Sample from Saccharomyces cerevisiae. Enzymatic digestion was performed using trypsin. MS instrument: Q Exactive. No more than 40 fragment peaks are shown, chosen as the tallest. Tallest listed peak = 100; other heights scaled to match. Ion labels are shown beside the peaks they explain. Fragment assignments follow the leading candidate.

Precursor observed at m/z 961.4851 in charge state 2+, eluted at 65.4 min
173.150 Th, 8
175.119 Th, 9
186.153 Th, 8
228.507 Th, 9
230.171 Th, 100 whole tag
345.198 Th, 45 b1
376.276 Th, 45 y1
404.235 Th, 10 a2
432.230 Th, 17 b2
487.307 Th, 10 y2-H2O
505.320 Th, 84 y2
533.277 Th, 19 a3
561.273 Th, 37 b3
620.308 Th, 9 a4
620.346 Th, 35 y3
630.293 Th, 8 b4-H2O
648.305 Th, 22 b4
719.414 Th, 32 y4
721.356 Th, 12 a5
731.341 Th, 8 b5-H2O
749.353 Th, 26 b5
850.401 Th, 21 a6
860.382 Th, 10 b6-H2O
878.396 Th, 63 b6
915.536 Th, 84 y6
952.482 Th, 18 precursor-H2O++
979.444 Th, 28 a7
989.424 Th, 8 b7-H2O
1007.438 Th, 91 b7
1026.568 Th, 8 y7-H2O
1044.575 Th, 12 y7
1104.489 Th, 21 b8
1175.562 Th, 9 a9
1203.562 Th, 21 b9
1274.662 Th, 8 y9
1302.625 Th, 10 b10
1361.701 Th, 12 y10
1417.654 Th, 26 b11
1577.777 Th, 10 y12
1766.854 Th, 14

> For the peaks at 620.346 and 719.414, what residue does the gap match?
The residue matching the gap of 99.068 is valine (V), residue mass 99.068.

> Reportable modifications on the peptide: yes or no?
Yes, the peptide has a TMT 6/10/11-plex tag on the N-terminus and a TMT 6/10/11-plex tag on K13.

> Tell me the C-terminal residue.
That is lysine (K).

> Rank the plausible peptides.
(+229.16)-DSESTEEPVVDEK(+229.16)
Certainty: very strong, 99%

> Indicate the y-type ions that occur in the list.
y1, y2, y3, y4, y6, y7, y9, y10 and y12.